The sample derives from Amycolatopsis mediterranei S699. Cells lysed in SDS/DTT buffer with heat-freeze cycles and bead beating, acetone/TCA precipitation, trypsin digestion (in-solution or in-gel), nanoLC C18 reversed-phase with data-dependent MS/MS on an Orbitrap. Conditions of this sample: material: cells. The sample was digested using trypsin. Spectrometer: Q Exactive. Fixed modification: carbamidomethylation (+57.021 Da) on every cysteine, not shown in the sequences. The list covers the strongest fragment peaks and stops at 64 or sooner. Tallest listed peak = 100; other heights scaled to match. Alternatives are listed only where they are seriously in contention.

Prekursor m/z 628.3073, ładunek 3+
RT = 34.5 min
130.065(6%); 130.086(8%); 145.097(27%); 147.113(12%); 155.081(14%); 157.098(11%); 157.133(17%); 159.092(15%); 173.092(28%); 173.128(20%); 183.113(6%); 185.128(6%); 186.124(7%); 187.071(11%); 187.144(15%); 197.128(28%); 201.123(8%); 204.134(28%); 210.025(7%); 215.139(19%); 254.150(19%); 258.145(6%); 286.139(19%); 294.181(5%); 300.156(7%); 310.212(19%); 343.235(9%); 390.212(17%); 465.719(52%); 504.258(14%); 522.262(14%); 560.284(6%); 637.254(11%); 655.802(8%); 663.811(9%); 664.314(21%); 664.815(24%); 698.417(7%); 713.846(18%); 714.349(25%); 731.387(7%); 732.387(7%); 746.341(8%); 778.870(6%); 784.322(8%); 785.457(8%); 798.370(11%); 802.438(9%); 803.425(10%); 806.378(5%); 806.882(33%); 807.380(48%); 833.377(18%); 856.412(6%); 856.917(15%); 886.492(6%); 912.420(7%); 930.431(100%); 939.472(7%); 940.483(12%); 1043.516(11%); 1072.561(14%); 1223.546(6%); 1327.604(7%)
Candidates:
1. ATVGEVGNSEHANINWGK | very strong, 99%
Modified residues: none; Formula: C80H123N25O28; Protein: Large ribosomal subunit protein uL2 (rplB, A0A9R0NRE5); Observed mass: 1881.900 Da
Fragment ions: y1 147.113, y2 204.134, y3 390.212, y4 504.258, y6 731.387, y8 939.472, y12^2 663.811, y15^2 806.378, b2 173.092, y1-NH3 130.086, y2-H2O 186.124, y6-NH3 714.349, b2-H2O 155.081, b3-H2O 254.150, b9-NH3 798.370, a2 145.097, internal TVG 258.145, internal VGE 286.139, immonium W 159.092